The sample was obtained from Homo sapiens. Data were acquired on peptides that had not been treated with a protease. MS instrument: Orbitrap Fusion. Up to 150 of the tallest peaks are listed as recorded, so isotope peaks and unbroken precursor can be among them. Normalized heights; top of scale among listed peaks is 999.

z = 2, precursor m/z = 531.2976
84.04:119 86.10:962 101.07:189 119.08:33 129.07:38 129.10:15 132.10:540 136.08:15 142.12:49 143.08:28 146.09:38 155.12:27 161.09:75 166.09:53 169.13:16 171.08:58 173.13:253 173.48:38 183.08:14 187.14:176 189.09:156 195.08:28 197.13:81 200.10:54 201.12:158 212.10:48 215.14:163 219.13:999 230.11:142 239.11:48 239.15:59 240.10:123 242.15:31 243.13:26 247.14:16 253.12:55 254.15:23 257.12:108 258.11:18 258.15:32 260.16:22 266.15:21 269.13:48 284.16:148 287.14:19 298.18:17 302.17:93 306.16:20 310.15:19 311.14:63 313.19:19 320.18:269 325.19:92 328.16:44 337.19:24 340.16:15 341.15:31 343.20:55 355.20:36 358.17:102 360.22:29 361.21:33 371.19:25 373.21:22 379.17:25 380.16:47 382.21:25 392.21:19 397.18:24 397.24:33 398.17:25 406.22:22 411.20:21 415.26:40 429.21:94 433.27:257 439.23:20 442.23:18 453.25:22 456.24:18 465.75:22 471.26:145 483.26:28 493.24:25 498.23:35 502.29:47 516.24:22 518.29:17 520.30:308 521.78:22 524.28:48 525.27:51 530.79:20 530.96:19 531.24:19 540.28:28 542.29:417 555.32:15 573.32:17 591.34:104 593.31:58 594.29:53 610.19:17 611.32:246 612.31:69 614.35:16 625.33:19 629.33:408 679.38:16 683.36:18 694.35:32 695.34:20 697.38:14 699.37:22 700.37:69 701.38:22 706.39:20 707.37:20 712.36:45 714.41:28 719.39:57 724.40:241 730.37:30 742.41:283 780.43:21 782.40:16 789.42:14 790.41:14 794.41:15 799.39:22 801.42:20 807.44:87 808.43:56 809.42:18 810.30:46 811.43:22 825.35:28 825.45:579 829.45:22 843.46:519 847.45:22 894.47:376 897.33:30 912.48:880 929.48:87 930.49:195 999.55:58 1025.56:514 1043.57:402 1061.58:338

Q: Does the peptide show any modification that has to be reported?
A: Nope.

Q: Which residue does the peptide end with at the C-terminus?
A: Leucine or isoleucine, L/I.

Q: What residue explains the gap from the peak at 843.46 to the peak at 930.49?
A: The difference is 87.03, which corresponds to serine (S), residue mass 87.03.

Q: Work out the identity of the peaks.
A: y1+ +L at 132.10, y2+ +S at 219.13, y3+ +T at 320.18, y4+ +L at 433.27, y5+ +S at 520.30, y6+ +A at 591.34, y7+ +Q at 719.39, y8+ +Q at 847.45, b2+ +IT at 215.14, b3+ +Q at 343.20, b4+ +Q at 471.26, b5+ +A at 542.29, b6+ +S at 629.33, b7+ +L at 742.41, b8+ +T at 843.46, b9+ +S at 930.49, y2-H2O+ at 201.12, y3-H2O+ at 302.17, y4-H2O+ at 415.26, y5-H2O+ at 502.29, y6-H2O+ at 573.32, y8-H2O+ at 829.45, b2-H2O+ at 197.13, b3-H2O+ at 325.19, b4-H2O+ at 453.25, b5-H2O+ at 524.28, b5-NH3+ at 525.27, b6-H2O+ at 611.32, b7-H2O+ at 724.40, b8-H2O+ at 825.45, b9-H2O+ at 912.48, a2+ at 187.14, a7+ at 714.41, precursor+ at 1061.58, internal-TS-CO at 161.09, internal-TS-H2O at 171.08, internal-TS at 189.09, internal-QA at 200.10, internal-TQ-H2O at 212.10, internal-TQ at 230.11, internal-QQ at 257.12, internal-QAS-H2O at 269.13, internal-QAS at 287.14, internal-QQA at 328.16, internal-TQQ-H2O at 340.16, internal-TQQ at 358.17, internal-ASLT at 373.21, internal-TQQA at 429.21, immonium Q-NH3 at 84.04, immonium L/I at 86.10, immonium Q at 101.07

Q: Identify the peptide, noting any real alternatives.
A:
#1 ITQQASLTSL (near certain, 99%)

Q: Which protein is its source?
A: Protein PRRC1 (PRRC1, Q96M27), residues 171 to 180.